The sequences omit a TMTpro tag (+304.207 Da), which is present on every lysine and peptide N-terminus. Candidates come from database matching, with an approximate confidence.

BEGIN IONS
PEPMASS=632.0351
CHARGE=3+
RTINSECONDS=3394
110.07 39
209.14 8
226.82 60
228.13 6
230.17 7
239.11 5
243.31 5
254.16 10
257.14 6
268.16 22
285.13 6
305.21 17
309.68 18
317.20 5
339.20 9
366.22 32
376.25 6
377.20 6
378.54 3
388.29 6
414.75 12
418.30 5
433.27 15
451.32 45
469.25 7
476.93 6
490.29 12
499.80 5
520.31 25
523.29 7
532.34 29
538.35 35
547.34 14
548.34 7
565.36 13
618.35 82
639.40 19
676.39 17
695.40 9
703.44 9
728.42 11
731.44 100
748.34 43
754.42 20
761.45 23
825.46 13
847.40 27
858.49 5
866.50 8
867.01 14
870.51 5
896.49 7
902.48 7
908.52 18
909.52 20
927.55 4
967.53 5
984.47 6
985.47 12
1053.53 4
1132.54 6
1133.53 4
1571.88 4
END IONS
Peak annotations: y1 at 451.32, y2 at 538.35, y3 at 639.40, y4 at 754.42, y5 at 825.46, y6 at 896.49, y7 at 967.53, b1 at 376.25, b2 at 490.29, b3 at 618.35, b4 at 731.44, b6 at 927.55, a4 at 703.44, int PVA at 268.16, int QLP at 339.20, whole tag at 305.21
Possible peptides: {"ANQLPVAAADTSK": "confident"}
Modified residues: only the fixed ones | Formula: C70[13C]14H142N18[15N]4O26 | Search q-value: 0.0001 | From protein: Electron transfer flavoprotein subunit alpha (etfA, Q6MRQ3) | Species: Bdellovibrio bacteriovorus
Likely also present: TNLQFHVGGAGEAMR, 3+, precursor 631.33. Ions: y3 at 377.20, b2 at 520.31, y8 at 748.34, b4 at 761.45, y9 at 847.40, b5 at 908.52, y10 at 984.47

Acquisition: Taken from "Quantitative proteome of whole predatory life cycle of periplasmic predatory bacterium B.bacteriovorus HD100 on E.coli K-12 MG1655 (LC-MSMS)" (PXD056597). organism=Bdellovibrio bacteriovorus HD100. Sample details: strain: HD100 and K-12 MG1655; material: cell pellet; genotype: wild type; medium: Ca/HEPES buffer. The protein sample was treated with trypsin for digestion. Instrument = Orbitrap Fusion Lumos.